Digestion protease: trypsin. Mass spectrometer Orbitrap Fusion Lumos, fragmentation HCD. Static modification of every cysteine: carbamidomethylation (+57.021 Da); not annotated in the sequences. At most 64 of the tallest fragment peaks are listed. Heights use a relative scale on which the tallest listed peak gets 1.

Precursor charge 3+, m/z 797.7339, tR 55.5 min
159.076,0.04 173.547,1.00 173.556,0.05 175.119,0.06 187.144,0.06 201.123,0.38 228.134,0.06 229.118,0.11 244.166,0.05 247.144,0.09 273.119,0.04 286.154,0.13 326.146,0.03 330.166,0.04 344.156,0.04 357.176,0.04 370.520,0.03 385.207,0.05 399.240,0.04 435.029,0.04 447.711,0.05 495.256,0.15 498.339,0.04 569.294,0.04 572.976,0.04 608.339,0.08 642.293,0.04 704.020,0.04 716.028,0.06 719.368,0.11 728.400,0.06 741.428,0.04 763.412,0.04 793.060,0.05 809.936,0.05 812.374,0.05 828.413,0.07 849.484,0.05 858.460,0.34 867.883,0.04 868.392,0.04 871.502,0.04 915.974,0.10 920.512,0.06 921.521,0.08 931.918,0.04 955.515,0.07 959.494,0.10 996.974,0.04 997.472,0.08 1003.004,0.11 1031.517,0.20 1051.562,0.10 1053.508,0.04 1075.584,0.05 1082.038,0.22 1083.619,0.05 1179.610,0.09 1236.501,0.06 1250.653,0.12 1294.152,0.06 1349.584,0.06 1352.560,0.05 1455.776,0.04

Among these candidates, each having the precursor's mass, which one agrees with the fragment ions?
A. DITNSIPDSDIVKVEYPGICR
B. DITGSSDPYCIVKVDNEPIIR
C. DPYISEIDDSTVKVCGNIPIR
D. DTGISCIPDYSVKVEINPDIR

Candidate B, DITGSSDPYCIVKVDNEPIIR.

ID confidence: 0.99
Marked peaks: 175.119: y1; 498.339: y4; 741.428: y6; 955.515: y8; 1083.619: y9; 728.400: y12++; 809.936: y13++; 858.460: y14++; 915.974: y15++; 959.494: y16++; 1003.004: y17++; 1031.517: y18++; 1082.038: y19++; 229.118: b2; 330.166: b3; 201.123: a2